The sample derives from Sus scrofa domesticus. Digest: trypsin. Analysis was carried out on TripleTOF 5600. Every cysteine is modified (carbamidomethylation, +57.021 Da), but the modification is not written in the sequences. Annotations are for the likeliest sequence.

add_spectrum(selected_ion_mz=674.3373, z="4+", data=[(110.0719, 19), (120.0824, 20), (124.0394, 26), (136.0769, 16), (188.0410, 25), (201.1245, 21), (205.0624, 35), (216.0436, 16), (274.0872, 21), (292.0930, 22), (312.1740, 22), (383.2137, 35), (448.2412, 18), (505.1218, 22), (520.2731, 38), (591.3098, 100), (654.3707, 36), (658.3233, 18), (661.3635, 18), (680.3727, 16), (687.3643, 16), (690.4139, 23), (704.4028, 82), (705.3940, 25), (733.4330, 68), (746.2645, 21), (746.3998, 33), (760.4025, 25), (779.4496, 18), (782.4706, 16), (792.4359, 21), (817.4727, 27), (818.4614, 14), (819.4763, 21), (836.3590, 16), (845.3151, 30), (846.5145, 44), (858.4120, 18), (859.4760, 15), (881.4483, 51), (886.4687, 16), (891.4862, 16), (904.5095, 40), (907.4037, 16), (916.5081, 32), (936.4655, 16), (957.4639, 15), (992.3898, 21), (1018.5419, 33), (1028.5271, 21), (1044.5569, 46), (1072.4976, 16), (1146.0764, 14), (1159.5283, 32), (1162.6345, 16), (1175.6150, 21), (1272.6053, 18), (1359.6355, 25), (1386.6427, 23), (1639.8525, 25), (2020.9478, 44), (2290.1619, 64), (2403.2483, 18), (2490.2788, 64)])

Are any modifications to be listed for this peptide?
Affirmative: oxidation on M2.

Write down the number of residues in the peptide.
Length: 25 residues.

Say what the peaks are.
110.0719 [imm. H], 201.1245 [SI internal], 205.0624 [b2], 274.0872 [b3-H2O], 292.0930 [b3], 312.1740 [y2], 383.2137 [y3], 520.2731 [y4], 591.3098 [y5], 658.3233 [b13-H2O++], 687.3643 [y6-NH3], 704.4028 [y6], 817.4727 [y7], 886.4687 [y16-NH3++], 904.5095 [y8], 1018.5419 [y9], 1044.5569 [y19++], 2290.1619 [y21], 2403.2483 [y22], 2490.2788 [y23]

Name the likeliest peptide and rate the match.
{"GM[+15.9949]SISDLADRLSADDLNSLIAHAHR": 0.99}